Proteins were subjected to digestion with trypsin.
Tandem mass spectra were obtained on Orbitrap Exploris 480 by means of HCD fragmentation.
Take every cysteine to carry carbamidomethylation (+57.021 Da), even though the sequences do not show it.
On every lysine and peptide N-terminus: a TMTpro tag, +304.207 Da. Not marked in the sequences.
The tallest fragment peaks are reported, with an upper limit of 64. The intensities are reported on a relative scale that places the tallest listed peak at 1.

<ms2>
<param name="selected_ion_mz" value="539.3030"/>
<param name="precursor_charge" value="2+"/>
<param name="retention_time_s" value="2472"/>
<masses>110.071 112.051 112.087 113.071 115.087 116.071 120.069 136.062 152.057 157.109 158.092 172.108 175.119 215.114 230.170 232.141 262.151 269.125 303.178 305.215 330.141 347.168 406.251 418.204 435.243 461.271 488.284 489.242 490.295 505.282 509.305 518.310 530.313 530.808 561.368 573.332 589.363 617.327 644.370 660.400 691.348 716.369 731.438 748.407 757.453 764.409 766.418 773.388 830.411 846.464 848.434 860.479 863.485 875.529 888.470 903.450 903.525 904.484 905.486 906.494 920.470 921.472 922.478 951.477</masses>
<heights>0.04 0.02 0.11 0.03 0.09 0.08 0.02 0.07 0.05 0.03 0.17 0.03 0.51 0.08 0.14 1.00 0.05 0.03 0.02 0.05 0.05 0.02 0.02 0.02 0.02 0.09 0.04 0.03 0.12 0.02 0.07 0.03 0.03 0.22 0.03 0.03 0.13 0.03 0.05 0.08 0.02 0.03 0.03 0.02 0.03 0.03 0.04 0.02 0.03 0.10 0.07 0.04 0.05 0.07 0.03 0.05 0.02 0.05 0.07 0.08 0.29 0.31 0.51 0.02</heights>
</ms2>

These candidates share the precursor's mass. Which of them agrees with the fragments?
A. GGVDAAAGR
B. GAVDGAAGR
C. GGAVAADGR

Choose C, GGAVAADGR. The counts of b and y ions that match are 5 for A, 5 for B and 11 for C.

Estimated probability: 99%
Annotated peaks: 112.087 is imm. R-NH3; 157.109 is y1-H2O; 158.092 is y1-NH3; 175.119 is y1; 215.114 is y2-NH3; 232.141 is y2; 305.215 is tag ion; 330.141 is y3-NH3; 347.168 is y3; 418.204 is y4; 489.242 is y5; 490.295 is b3; 561.368 is a4; 589.363 is b4; 660.400 is b5; 716.369 is y8; 731.438 is b6; 846.464 is b7